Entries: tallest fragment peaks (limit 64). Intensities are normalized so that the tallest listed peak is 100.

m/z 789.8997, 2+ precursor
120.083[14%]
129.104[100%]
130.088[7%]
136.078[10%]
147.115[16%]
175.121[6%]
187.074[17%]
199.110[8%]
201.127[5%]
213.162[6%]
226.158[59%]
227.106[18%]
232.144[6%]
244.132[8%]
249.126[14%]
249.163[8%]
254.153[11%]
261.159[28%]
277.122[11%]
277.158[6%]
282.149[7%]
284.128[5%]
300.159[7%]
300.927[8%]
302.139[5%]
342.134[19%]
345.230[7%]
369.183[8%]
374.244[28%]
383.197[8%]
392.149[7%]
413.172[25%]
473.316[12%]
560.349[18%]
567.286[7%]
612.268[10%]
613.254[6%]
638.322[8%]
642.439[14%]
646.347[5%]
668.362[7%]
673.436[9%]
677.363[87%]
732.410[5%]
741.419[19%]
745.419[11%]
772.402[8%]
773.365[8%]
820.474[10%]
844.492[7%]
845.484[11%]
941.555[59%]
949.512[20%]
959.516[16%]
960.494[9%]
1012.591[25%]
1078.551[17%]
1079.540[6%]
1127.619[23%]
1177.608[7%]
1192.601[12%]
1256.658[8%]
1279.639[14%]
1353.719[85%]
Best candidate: EGLSNEEM(+15.99)LSVLNK
Posterior probability: 99%
Formula: C65H111N17O26S
Intensity explained: 33%
Source protein: Acetate kinase (ackA, A0AB35G0G8)
Protein positions: 277-290
Protein's organism: Leuconostoc gelidum
Measured neutral mass: 1577.785 Da
Residues the ladder does not order: E1-G2
Peak labels:
y1-H2O+ 129.104
y1-NH3+ 130.088
y1+ 147.115
b2+ 187.074
y2-NH3+ 244.132
y2+ 261.159
b3-H2O+ 282.149
b3+ 300.159
b4-H2O+ 369.183
y3+ 374.244
y4+ 473.316
y5+ 560.349
b6-H2O+ 612.268
b6-NH3+ 613.254
y6+ 673.436
y7+ 820.474
y8+ 949.512
y9+ 1078.551
y10+ 1192.601
y11+ 1279.639

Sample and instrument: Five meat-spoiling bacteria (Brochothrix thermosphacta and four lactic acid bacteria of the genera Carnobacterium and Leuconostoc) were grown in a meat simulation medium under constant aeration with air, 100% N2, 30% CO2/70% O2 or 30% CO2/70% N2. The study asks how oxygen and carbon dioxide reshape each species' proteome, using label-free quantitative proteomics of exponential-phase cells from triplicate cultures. Sample conditions: material: bacterial cells; medium: meat simulation medium; time: exponential growth phase. The protease used was trypsin. Fragmentation by HCD; spectra measured on Q Exactive HF-X.